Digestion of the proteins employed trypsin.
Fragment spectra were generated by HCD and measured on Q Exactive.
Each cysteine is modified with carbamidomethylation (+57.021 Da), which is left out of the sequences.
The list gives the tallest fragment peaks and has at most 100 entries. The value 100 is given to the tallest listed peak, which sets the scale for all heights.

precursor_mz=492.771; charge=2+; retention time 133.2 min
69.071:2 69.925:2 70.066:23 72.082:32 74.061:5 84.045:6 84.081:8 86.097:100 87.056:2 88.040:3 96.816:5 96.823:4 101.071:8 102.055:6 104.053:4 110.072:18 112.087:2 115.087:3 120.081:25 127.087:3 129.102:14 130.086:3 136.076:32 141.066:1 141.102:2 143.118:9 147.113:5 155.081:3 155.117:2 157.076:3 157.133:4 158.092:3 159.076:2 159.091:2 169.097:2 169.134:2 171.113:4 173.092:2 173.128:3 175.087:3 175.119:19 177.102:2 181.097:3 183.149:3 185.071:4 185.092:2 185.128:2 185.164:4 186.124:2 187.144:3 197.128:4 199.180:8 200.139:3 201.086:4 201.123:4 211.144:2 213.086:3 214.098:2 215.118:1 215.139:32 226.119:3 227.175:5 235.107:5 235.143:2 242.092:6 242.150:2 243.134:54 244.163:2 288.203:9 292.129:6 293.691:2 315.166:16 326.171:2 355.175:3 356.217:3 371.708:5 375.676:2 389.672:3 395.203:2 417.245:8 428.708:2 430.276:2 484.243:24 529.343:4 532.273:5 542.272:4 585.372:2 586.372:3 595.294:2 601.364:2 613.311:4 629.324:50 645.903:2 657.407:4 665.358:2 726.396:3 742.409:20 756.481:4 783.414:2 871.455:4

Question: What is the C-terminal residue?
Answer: Arginine, R.

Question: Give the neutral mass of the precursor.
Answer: 983.527 Da, calculated as (m/z − 1.00728) × 2.

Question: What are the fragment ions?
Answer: 175.119 (y1); 288.203 (y2); 417.245 (y3); 532.273 (y4); 629.324 (y5); 315.166 (y5 2+); 742.409 (y6); 371.708 (y6 2+); 871.455 (y7); 243.134 (b2); 356.217 (b3); 158.092 (y1-NH3); 215.139 (a2); 183.149 (int LP-CO); 185.092 (int PD-CO); 211.144 (int LP); 213.086 (int PD); 326.171 (int LPD); 70.066 (P immonium); 84.045 (E-H2O immonium); 86.097 (L/I immonium); 88.040 (D immonium); 102.055 (E immonium); 112.087 (R-NH3 immonium)

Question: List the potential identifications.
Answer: LELPDELR, 0.99